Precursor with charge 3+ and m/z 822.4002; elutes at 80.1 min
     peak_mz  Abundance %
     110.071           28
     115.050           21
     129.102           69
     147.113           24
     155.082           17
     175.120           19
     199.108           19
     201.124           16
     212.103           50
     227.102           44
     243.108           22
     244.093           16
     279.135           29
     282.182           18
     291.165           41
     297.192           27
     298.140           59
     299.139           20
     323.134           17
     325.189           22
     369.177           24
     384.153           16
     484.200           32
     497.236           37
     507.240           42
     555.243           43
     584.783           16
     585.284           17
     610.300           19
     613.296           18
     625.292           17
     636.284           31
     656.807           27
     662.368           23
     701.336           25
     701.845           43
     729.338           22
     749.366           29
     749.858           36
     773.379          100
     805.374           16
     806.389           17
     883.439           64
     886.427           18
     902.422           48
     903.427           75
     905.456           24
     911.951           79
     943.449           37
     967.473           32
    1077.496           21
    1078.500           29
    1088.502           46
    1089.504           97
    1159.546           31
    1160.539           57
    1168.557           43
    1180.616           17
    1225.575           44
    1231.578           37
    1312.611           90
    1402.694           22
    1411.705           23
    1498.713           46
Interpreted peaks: 1312.611 (y13), 911.951 (y19++), 903.427 (y19-NH3++), 129.102 (y1-H2O), 883.439 (y18++), 212.103 (int(GPG)), 1498.713 (y15), 1225.575 (y12), 1168.557 (y11), 507.240 (y5), 291.165 (y3), 497.236 (b6-H2O), 943.449 (y9), 749.858 (y15++), 636.284 (y6), 749.366 (y7), 110.071 (immonium H), 656.807 (y13++), 147.113 (y1), 325.189 (int(GPGL)), 115.050 (b2), 886.427 (y8), 613.296 (y12++), 625.292 (b7-H2O), 155.082 (int(GP)), 585.284 (y11++ M+1), 384.153 (b5-H2O), 201.124 (int(LS)), 584.783 (y11++), 244.093 (b3)
Assignment: GGQ(+0.98)TGLQGPGLSVSGPQGHLESESGK - 85%; alternatively GGQTGLQ(+0.98)GPGLSVSGPQGHLESESGK - 10%
The site of the modification is ambiguous.
Modified residues: deamidation on Q3; Calculated mass: 2464.1830 Da; Mass error: -1.7 ppm; Backbone bonds with an ion: 15 of 25; Protein: AHNAK nucleoprotein (Ahnak, E9Q616); Protein positions: 5403-5428; Residues the ladder does not order: T4-Q7, P9-L11, S12-V13, P16-Q17, S22-E23, S24-G25

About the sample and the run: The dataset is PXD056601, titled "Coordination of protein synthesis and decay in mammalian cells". Sample from Mus musculus. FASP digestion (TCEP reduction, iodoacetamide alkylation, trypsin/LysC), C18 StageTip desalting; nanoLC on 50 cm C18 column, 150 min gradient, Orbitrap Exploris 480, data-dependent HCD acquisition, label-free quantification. The proteins were cleaved with trypsin. Mass spectrometer: Orbitrap Exploris 480. Fragmentation method: HCD.